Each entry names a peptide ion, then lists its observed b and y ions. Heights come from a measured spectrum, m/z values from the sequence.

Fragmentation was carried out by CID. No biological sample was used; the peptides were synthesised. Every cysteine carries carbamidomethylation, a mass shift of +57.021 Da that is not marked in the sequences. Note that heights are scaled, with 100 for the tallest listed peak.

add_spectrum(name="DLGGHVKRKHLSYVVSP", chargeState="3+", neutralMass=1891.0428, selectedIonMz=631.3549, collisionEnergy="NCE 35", peakList=[(203.103, 8, "y2"), (496.293, 1, "b9²⁺"), (564.303, 11, "y5"), (593.341, 100, "y10²⁺"), (746.413, 2, "b13²⁺"), (775.452, 6, "y13²⁺"), (795.947, 19, "b14²⁺"), (832.473, 2, "y15²⁺"), (845.481, 62, "b15²⁺"), (888.997, 73, "b16²⁺")])

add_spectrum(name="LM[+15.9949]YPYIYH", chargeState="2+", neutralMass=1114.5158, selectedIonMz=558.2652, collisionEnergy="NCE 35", peakList=[(261.127, 39, "b2"), (319.140, 7, "y2"), (424.190, 31, "b3"), (428.205, 4, "y6²⁺"), (432.224, 3, "y3"), (501.723, 8, "y7²⁺"), (595.287, 4, "y4"), (684.306, 1, "b5"), (692.340, 66, "y5"), (797.390, 5, "b6"), (855.404, 100, "y6"), (960.454, 4, "b7"), (1002.439, 2, "y7")])

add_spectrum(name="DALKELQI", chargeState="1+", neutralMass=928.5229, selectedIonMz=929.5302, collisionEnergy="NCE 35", peakList=[(300.155, 5, "b3"), (428.250, 11, "b4"), (502.287, 1, "y4"), (557.293, 43, "b5"), (630.382, 23, "y5"), (670.377, 92, "b6"), (743.466, 17, "y6"), (798.436, 100, "b7"), (814.503, 21, "y7")])